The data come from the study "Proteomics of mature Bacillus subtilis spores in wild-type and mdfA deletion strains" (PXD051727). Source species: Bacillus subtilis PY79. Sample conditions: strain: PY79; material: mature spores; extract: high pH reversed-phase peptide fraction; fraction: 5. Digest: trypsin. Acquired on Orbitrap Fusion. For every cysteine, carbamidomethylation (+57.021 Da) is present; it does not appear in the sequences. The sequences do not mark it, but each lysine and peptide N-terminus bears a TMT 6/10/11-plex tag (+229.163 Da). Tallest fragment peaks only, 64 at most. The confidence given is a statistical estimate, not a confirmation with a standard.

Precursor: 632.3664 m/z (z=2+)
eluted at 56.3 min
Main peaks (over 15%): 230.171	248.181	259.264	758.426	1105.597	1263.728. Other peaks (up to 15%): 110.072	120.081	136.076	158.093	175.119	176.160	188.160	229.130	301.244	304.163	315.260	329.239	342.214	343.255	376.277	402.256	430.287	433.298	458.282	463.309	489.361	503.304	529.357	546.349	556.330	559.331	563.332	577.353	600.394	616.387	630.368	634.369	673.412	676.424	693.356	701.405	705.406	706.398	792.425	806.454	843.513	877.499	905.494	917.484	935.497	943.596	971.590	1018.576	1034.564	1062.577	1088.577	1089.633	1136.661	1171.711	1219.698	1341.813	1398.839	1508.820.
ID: VETAAGFLAR, confident
Molecular formula: C54[13C]4H95N14[15N]O16
Theoretical neutral mass: 1262.7186 Da
Precursor mass error: -0.3 ppm
Matched intensity: 45%
Order taken from the database: none
Matched peaks: imm(F) 120.081; y1-NH3 158.093; y1 175.119; y2-NH3 229.130; tag ion 230.171; a1 301.244; b1 329.239; y3-NH3 342.214; a2 430.287; b2 458.282; b3 559.331; y5 563.332; b4 630.368; y6 634.369; a5 673.412; b5 701.405; y7 705.406; b6 758.426; y8 806.454; a7 877.499; b7 905.494; y9-H2O 917.484; y9 935.497; b8 1018.576; precursor 1263.728